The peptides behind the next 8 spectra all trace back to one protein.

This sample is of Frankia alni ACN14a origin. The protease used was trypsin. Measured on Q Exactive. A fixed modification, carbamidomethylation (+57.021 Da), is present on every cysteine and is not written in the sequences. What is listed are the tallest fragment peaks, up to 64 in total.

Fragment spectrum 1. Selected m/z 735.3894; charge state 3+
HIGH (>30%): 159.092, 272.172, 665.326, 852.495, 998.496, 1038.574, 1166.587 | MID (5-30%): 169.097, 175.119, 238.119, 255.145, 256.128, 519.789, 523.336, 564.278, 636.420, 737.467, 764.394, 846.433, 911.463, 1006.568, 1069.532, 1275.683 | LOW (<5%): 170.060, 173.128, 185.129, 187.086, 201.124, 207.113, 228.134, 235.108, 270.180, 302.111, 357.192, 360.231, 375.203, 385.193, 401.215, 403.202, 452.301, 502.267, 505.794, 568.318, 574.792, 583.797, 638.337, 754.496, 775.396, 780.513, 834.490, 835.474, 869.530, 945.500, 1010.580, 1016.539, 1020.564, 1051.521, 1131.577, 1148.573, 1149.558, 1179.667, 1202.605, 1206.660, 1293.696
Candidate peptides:
* RPVVALTDWPASFVTYEPR | 0.99
Interpreted peaks:
| m/z | ion |
|---|---|
| 159.092 | imm. W |
| 169.097 | int(PA) |
| 173.128 | int(VT-CO) |
| 175.119 | y1 |
| 185.129 | int(AL) |
| 201.124 | int(VT) |
| 207.113 | int(SF-CO) |
| 235.108 | int(SF) |
| 238.119 | int(PAS-H2O) |
| 255.145 | y2-NH3 |
| 256.128 | int(PAS) |
| 270.180 | int(VVA) |
| 272.172 | y2 |
| 302.111 | int(DW) |
| 360.231 | b7-H2O 2+ |
| 401.215 | y3 |
| 452.301 | b4 |
| 502.267 | int(PASFV) |
| 519.789 | b9 2+ |
| 523.336 | b5 |
| 564.278 | y4 |
| 568.318 | b10 2+ |
| 574.792 | y10-H2O 2+ |
| 583.797 | y10 2+ |
| 636.420 | b6 |
| 665.326 | y5 |
| 737.467 | b7 |
| 764.394 | y6 |
| 834.490 | b8-H2O |
| 835.474 | b8-NH3 |
| 852.495 | b8 |
| 911.463 | y7 |
| 998.496 | y8 |
| 1010.580 | a9 |
| 1020.564 | b9-H2O |
| 1038.574 | b9 |
| 1051.521 | y9-H2O |
| 1069.532 | y9 |
| 1148.573 | y10-H2O |
| 1149.558 | y10-NH3 |
| 1166.587 | y10 |
| 1206.660 | b11 |
| 1275.683 | b12-H2O |
| 1293.696 | b12 |

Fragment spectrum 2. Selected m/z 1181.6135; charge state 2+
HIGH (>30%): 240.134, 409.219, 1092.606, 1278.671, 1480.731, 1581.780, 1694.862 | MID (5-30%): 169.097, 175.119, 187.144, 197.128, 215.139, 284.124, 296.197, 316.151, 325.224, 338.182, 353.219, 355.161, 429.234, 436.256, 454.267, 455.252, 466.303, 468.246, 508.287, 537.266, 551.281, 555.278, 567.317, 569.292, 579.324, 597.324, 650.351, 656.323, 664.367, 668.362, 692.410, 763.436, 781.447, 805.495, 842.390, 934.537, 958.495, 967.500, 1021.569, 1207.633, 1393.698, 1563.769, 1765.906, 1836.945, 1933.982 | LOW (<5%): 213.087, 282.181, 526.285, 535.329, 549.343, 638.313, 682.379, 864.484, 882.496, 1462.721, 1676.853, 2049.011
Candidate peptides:
* LTVDPAALTSDADASELLAVAYR | 0.99
Interpreted peaks:
| m/z | ion |
|---|---|
| 169.097 | int(PA) |
| 175.119 | y1 |
| 187.144 | a2 |
| 197.128 | b2-H2O |
| 213.087 | int(DP) |
| 215.139 | b2 |
| 240.134 | int(PAA) |
| 284.124 | int(DPA) |
| 296.197 | b3-H2O |
| 316.151 | int(TVD) |
| 338.182 | y2 |
| 353.219 | int(PAAL) |
| 355.161 | int(DPAA) |
| 409.219 | y3 |
| 429.234 | b4 |
| 454.267 | int(PAALT) |
| 508.287 | y4 |
| 526.285 | b5 |
| 579.324 | y5 |
| 597.324 | b6 |
| 650.351 | b7-H2O |
| 668.362 | b7 |
| 692.410 | y6 |
| 763.436 | b8-H2O |
| 781.447 | b8 |
| 805.495 | y7 |
| 864.484 | b9-H2O |
| 882.496 | b9 |
| 934.537 | y8 |
| 958.495 | y19-H2O 2+ |
| 967.500 | y19 2+ |
| 1021.569 | y9 |
| 1092.606 | y10 |
| 1207.633 | y11 |
| 1278.671 | y12 |
| 1393.698 | y13 |
| 1462.721 | y14-H2O |
| 1480.731 | y14 |
| 1563.769 | y15-H2O |
| 1581.780 | y15 |
| 1676.853 | y16-H2O |
| 1694.862 | y16 |
| 1765.906 | y17 |
| 1836.945 | y18 |
| 1933.982 | y19 |
| 2049.011 | y20 |

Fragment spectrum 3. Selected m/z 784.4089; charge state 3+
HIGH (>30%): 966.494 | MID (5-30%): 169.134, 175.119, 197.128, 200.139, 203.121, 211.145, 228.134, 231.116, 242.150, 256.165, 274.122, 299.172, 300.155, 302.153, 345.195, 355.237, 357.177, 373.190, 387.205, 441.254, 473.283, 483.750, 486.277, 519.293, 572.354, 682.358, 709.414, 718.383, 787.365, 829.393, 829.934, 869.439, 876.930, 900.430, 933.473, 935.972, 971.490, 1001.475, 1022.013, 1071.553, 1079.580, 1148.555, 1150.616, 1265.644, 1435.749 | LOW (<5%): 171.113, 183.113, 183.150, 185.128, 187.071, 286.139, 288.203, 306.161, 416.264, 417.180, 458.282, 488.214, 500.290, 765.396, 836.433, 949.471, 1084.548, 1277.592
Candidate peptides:
* VMAALLGEMGLDALPCHVGQLR | 0.99
Interpreted peaks:
| m/z | ion |
|---|---|
| 171.113 | int(LG) |
| 175.119 | y1 |
| 183.150 | int(LP-CO) |
| 185.128 | int(AL) |
| 187.071 | int(GE) |
| 203.121 | a2 |
| 211.145 | int(LP) |
| 231.116 | b2 |
| 242.150 | int(QL) |
| 256.165 | int(AAL) |
| 274.122 | int(MAA) |
| 286.139 | int(GLD) |
| 288.203 | y2 |
| 300.155 | int(LGE) |
| 302.153 | b3 |
| 345.195 | a4 |
| 355.237 | int(ALLG) |
| 357.177 | int(GLDA) |
| 373.190 | b4 |
| 387.205 | int(MAAL) |
| 416.264 | y3 |
| 417.180 | int(MGLD) |
| 458.282 | a5 |
| 473.283 | y4 |
| 483.750 | y8 2+ |
| 486.277 | b5 |
| 572.354 | y5 |
| 709.414 | y6 |
| 718.383 | y13 2+ |
| 869.439 | y7 |
| 876.930 | y16 2+ |
| 933.473 | y17 2+ |
| 949.471 | y8-NH3 |
| 966.494 | y8 |
| 1079.580 | y9 |
| 1150.616 | y10 |
| 1265.644 | y11 |
| 1435.749 | y13 |
Further peaks fit a co-eluting peptide: NLASAVAGETYEFTAM(ox)YPGFAK (3+), giving b2 228.134, b3 299.172, y5 519.293, y6 682.358, y7 829.393, y8 900.430, y9 1001.475, y11 1277.592

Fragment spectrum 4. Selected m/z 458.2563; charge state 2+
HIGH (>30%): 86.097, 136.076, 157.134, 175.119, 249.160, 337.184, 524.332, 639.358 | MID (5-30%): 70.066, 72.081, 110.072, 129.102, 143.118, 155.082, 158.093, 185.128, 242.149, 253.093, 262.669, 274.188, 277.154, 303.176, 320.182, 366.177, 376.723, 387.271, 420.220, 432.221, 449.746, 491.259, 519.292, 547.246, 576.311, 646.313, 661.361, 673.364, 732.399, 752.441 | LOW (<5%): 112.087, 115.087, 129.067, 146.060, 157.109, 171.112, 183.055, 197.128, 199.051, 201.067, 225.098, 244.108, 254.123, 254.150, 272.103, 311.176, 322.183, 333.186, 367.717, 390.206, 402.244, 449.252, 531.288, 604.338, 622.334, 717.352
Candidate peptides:
* YLDHLVR | 0.99
Interpreted peaks:
| m/z | ion |
|---|---|
| 72.081 | imm. V |
| 86.097 | imm. L/I |
| 110.072 | imm. H |
| 112.087 | imm. R-NH3 |
| 136.076 | imm. Y |
| 157.109 | y1-H2O |
| 158.093 | y1-NH3 |
| 175.119 | y1 |
| 225.098 | int(DH-CO) |
| 249.160 | a2 |
| 253.093 | int(DH) |
| 262.669 | y4 2+ |
| 274.188 | y2 |
| 277.154 | b2 |
| 311.176 | y5-H2O 2+ |
| 320.182 | y5 2+ |
| 366.177 | int(LDH) |
| 367.717 | y6-H2O 2+ |
| 376.723 | y6 2+ |
| 387.271 | y3 |
| 449.252 | precursor-H2O 2+ |
| 449.746 | precursor-NH3 2+ |
| 524.332 | y4 |
| 622.334 | y5-NH3 |
| 639.358 | y5 |
| 752.441 | y6 |
Further peaks fit a co-eluting peptide: ALAGLTGSAR (2+), giving b2 185.128, y3 333.186, y5 491.259, y6 604.338, y7 661.361, y8 732.399

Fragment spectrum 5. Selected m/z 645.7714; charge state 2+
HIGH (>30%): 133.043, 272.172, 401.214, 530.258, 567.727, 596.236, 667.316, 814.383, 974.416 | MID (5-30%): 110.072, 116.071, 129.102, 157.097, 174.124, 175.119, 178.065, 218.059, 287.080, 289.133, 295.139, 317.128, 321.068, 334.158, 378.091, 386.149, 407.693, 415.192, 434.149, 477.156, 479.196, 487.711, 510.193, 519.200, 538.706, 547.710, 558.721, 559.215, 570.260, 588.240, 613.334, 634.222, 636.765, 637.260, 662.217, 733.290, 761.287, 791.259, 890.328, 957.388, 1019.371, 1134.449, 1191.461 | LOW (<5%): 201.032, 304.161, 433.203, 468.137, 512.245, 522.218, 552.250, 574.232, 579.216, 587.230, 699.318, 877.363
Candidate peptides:
* VGCCFHEERP | 0.99
Interpreted peaks:
| m/z | ion |
|---|---|
| 110.072 | imm. H |
| 116.071 | y1 |
| 129.102 | a2 |
| 133.043 | imm. C(cam) |
| 157.097 | b2 |
| 218.059 | int(GC) |
| 272.172 | y2 |
| 289.133 | a3 |
| 317.128 | b3 |
| 321.068 | int(CC) |
| 334.158 | y5 2+ |
| 378.091 | int(GCC) |
| 401.214 | y3 |
| 407.693 | y6 2+ |
| 415.192 | int(EER) |
| 468.137 | int(CCF) |
| 477.156 | b4 |
| 479.196 | y7-NH3 2+ |
| 487.711 | y7 2+ |
| 510.193 | b8 2+ |
| 512.245 | y4-H2O |
| 530.258 | y4 |
| 552.250 | int(HEER) |
| 558.721 | y8-H2O 2+ |
| 559.215 | y8-NH3 2+ |
| 567.727 | y8 2+ |
| 587.230 | y9-H2O 2+ |
| 588.240 | b9 2+ |
| 596.236 | y9 2+ |
| 636.765 | precursor-H2O 2+ |
| 637.260 | precursor-NH3 2+ |
| 667.316 | y5 |
| 733.290 | a6 |
| 761.287 | b6 |
| 814.383 | y6 |
| 890.328 | b7 |
| 957.388 | y7-NH3 |
| 974.416 | y7 |
| 1019.371 | b8 |
| 1134.449 | y8 |
| 1191.461 | y9 |

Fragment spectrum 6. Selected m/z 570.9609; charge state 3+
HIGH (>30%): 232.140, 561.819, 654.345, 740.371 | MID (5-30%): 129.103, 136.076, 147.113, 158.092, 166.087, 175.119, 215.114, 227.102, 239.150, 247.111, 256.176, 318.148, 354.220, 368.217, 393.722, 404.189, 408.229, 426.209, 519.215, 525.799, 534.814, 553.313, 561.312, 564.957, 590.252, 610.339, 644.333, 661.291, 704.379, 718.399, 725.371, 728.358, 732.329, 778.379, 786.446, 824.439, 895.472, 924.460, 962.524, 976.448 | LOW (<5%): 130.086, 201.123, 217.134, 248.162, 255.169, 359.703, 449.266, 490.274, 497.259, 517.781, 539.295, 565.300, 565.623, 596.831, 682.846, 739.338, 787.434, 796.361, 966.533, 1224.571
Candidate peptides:
* VRPRPEPFAAADGDGR | 0.99
Interpreted peaks:
| m/z | ion |
|---|---|
| 158.092 | y1-NH3 |
| 175.119 | y1 |
| 215.114 | y2-NH3 |
| 227.102 | int(PE) |
| 232.140 | y2 |
| 239.150 | b2-NH3 |
| 255.169 | b4 2+ |
| 256.176 | b2 |
| 359.703 | b6-NH3 2+ |
| 368.217 | b6 2+ |
| 404.189 | y4 |
| 408.229 | b7-NH3 2+ |
| 490.274 | b8 2+ |
| 519.215 | y5 |
| 525.799 | b9 2+ |
| 561.312 | b10 2+ |
| 564.957 | precursor-H2O 3+ |
| 590.252 | y6 |
| 596.831 | b11 2+ |
| 654.345 | b12 2+ |
| 661.291 | y7 |
| 718.399 | b6-NH3 |
| 728.358 | y14 2+ |
| 732.329 | y8 |
| 740.371 | b14 2+ |
| 962.524 | b8-NH3 |
| 976.448 | y10 |

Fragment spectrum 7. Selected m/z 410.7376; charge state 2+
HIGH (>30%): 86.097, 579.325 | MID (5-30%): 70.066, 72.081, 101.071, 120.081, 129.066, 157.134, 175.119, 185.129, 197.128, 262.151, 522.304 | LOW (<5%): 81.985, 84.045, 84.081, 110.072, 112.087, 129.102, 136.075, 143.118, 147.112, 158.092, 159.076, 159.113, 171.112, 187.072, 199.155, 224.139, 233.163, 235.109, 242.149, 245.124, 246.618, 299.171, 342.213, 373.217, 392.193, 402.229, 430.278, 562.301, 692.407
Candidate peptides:
* GALGLFSR | 0.99
Interpreted peaks:
| m/z | ion |
|---|---|
| 86.097 | imm. L/I |
| 101.071 | a2 |
| 112.087 | imm. R-NH3 |
| 120.081 | imm. F |
| 129.066 | b2 |
| 143.118 | int(LG-CO) |
| 157.134 | int(AL-CO) |
| 158.092 | y1-NH3 |
| 171.112 | int(LG) |
| 175.119 | y1 |
| 185.129 | int(AL) |
| 224.139 | b3-H2O |
| 235.109 | int(FS) |
| 242.149 | b3 |
| 245.124 | y2-NH3 |
| 262.151 | y2 |
| 299.171 | b4 |
| 373.217 | y7-H2O 2+ |
| 392.193 | y3-NH3 |
| 402.229 | precursor-NH3 2+ |
| 522.304 | y4 |
| 562.301 | y5-NH3 |
| 579.325 | y5 |
| 692.407 | y6 |

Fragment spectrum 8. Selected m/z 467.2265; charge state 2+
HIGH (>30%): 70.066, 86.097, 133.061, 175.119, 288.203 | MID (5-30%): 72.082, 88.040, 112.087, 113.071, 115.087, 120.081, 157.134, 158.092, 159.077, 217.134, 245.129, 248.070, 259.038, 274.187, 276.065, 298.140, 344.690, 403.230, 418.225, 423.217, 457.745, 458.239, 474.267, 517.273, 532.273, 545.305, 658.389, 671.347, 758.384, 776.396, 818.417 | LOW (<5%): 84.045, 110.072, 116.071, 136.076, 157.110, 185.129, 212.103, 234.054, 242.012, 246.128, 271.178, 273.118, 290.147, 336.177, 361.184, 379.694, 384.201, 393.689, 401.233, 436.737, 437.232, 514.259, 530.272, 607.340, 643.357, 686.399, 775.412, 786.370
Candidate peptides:
* DCLAADLR | 0.99
Interpreted peaks:
| m/z | ion |
|---|---|
| 86.097 | imm. L/I |
| 88.040 | a1 |
| 112.087 | imm. R-NH3 |
| 157.110 | y1-H2O |
| 157.134 | int(LA-CO) |
| 158.092 | y1-NH3 |
| 175.119 | y1 |
| 185.129 | int(LA) |
| 248.070 | a2 |
| 271.178 | y2-NH3 |
| 276.065 | b2 |
| 288.203 | y2 |
| 403.230 | y3 |
| 474.267 | y4 |
| 545.305 | y5 |
| 658.389 | y6 |
| 818.417 | y7 |

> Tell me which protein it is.
Glutathionylspermidine synthase pre-ATP-grasp-like domain-containing protein (FRAAL4656, Q0RGT8).

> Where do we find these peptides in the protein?
YLDHLVR (21-27), LTVDPAALTSDADASELLAVAYR (28-50), DCLAADLR (66-73), RPVVALTDWPASFVTYEPR (197-215), VMAALLGEMGLDALPCHVGQLR (218-239), GALGLFSR (283-290), VRPRPEPFAAADGDGR (399-414), VGCCFHEERP (463-472).

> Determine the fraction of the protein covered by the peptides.
Residues covered: 113; residues in the protein: 472; coverage: 24%.